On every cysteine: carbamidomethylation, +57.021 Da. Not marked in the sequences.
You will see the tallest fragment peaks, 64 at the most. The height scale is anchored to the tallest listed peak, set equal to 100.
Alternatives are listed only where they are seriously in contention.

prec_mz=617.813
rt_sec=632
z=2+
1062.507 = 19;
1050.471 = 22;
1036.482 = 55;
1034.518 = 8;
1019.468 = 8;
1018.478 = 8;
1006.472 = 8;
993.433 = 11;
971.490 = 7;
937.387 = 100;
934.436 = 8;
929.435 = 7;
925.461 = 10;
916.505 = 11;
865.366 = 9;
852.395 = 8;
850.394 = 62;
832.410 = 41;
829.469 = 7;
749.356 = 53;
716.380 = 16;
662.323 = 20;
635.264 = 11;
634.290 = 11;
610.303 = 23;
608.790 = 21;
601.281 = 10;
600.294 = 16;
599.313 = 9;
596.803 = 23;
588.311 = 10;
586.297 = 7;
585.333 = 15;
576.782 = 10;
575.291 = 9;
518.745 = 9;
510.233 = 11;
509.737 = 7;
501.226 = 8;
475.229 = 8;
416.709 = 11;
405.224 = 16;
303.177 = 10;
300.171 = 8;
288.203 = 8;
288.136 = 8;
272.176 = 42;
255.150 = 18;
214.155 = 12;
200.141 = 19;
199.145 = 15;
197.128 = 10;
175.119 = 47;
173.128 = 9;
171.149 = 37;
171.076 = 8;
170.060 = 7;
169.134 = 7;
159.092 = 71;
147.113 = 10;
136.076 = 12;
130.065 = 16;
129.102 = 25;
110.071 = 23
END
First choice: VVWTSSSNAQR
Probability correct: 0.99
Lower-ranked matches: none found
Modified residues: none
Chemical formula: C52H83N17O18
Bonds covered: 7 of 10
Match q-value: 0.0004
Species: Scophthalmus maximus
Observed mass: 1233.611 Da
Stretches of unproven order: S7-A9
Annotated peaks: 175.12 = y1, 303.18 = y2, 575.29 = y5, 662.32 = y6, 749.36 = y7, 850.39 = y8, 1036.48 = y9, 518.75 = y9++, 199.15 = b2, 1018.48 = y9-H2O, 509.74 = y9-H2O++, 510.23 = y9-NH3++, 171.15 = a2, 159.09 = immonium W

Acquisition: The sample material stems from Scophthalmus maximus. Recorded for this sample: material: liver lipid droplets; time: 48 hours post-injection; treatment: PBS injection (control). Peptides were generated by digestion with trypsin. The peptide ions were fragmented by HCD; the mass spectrometer was Q Exactive HF.